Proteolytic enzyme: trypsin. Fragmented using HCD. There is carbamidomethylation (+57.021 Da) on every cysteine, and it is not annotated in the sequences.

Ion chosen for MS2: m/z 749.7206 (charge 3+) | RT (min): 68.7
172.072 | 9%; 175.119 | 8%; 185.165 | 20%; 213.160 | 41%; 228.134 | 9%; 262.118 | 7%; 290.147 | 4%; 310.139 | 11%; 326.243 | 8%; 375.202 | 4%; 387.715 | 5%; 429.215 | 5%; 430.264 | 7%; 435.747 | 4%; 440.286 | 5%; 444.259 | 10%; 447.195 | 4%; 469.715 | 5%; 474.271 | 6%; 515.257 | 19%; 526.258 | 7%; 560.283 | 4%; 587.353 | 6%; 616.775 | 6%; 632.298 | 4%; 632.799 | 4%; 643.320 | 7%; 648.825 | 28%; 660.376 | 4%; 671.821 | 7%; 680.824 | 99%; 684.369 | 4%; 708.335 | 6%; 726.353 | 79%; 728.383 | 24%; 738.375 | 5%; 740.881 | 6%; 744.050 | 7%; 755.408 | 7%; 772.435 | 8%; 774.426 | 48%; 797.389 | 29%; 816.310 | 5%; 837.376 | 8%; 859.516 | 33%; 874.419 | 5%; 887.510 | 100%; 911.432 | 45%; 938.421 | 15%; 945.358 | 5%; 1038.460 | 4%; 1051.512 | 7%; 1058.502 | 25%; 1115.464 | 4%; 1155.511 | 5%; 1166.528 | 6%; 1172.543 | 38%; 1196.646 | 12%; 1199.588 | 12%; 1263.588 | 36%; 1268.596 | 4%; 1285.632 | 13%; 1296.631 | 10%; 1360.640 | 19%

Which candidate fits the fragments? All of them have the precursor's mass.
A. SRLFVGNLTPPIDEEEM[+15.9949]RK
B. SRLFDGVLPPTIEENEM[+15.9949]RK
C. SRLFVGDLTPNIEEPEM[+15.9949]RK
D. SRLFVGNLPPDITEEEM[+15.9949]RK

D, sequence SRLFVGNLPPDITEEEM[+15.9949]RK. Matched b and y ions per candidate: 10 for A, 1 for B, 2 for C and 18 for D.

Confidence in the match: secure
Ion assignments: {"290.147": "y4^2", "708.335": "y5", "837.376": "y6", "938.421": "y7", "469.715": "y7^2", "1051.512": "y8", "526.258": "y8^2", "1166.528": "y9", "1263.588": "y10", "632.298": "y10^2", "1360.640": "y11", "680.824": "y11^2", "660.376": "b6", "774.426": "b7", "387.715": "b7^2", "887.510": "b8", "444.259": "b8^2", "1196.646": "b11", "1199.588": "y10-CH4SO", "648.825": "y11-CH4SO^2", "671.821": "y11-H2O^2", "435.747": "b8-NH3^2", "859.516": "a8", "728.383": "precursor-CH4SO^3", "744.050": "precursor-NH3^3", "172.072": "internal GN", "228.134": "internal NL", "310.139": "internal PPD", "632.799": "y10^2 isotope"}